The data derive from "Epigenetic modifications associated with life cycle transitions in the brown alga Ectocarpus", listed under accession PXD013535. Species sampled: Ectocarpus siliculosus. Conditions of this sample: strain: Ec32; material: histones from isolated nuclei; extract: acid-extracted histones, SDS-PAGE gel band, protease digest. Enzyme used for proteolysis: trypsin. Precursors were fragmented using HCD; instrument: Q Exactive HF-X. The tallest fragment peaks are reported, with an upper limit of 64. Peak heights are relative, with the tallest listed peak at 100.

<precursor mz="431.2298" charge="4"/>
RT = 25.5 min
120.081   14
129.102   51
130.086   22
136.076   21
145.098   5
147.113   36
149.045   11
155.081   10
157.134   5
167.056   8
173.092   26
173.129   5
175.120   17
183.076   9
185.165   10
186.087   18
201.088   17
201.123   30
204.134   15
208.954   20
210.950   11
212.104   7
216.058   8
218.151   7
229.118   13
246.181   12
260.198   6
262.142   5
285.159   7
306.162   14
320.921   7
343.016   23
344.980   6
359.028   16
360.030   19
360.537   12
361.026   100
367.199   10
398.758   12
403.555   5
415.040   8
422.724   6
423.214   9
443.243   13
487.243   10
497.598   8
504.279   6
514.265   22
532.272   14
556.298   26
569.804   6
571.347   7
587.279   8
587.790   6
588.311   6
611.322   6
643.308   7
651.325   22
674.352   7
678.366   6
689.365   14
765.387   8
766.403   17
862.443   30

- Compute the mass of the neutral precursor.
  The expression (m/z − 1.00728) × 4 evaluates to 1720.890 Da.

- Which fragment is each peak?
  120.081: immonium F, 129.102: y1-H2O, 130.086: y1-NH3, 136.076: immonium Y, 147.113: y1, 204.134: y2, 306.162: y5++, 360.537: y9+++, 367.199: y3, 403.555: b10+++, 514.265: b4, 556.298: b9++, 611.322: y5, 643.308: b5, 678.366: b11++

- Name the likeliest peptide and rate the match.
  1. LREDESRPKPFYGK 0.99